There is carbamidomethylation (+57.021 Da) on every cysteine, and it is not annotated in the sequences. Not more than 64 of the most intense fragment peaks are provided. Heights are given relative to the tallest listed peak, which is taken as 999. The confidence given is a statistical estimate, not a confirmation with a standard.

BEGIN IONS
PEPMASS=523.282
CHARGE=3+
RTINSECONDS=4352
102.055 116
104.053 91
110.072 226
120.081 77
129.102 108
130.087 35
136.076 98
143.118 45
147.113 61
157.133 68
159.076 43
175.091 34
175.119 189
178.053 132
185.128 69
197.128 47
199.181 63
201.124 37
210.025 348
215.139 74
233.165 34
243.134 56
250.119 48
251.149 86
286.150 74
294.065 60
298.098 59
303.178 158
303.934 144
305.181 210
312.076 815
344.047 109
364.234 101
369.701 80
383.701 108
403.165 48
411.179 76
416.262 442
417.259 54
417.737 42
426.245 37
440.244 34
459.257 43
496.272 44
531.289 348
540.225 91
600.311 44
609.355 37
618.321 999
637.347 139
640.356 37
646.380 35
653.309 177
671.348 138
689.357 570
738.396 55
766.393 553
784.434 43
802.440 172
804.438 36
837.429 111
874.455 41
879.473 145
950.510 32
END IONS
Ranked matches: {"ILHCLELASDIQR": "99%"}
Mods: only the fixed ones | Elemental formula: C67H114N20O21S | Theoretical neutral mass: 1566.8188 Da | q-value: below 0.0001 | Protein match: Biliverdin reductase A (Blvra, Q9CY64) | Protein positions: 277-289 | Taxon: Mus musculus | Order not fixed by the main ion series: I1-H3, C4-L5
Ions assigned:
  175.119 y1
  303.178 y2
  416.262 y3
  531.289 y4
  618.321 y5
  689.357 y6
  802.440 y7
  364.234 b3
  637.347 b5
  766.393 b6
  383.701 b6++
  879.473 b7
  440.244 b7++
  950.510 b8
  286.150 y2-NH3
  600.311 y5-H2O
  671.348 y6-H2O
  784.434 y7-H2O
  199.181 a2
  609.355 a5
  738.396 a6
  157.133 internal LA-CO
  159.076 internal AS
  185.128 internal LA
  215.139 internal LE-CO
  243.134 internal LE
  251.149 internal LH
  298.098 internal HC
  403.165 internal CLE
  411.179 internal LHC
  540.225 internal HCLE
  102.055 immonium E
  110.072 immonium H

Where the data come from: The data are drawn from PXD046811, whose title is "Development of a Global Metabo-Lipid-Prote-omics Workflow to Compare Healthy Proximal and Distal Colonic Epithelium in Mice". The sample was obtained from Mus musculus. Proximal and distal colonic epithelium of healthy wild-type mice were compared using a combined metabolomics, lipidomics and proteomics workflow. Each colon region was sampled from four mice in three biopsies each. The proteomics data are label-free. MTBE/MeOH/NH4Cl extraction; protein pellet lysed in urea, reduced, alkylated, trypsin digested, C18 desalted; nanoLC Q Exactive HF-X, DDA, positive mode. Conditions of this sample: genotype: wild type; health: healthy. Digested with trypsin. Spectra were acquired by HCD fragmentation; the instrument was Q Exactive HF-X.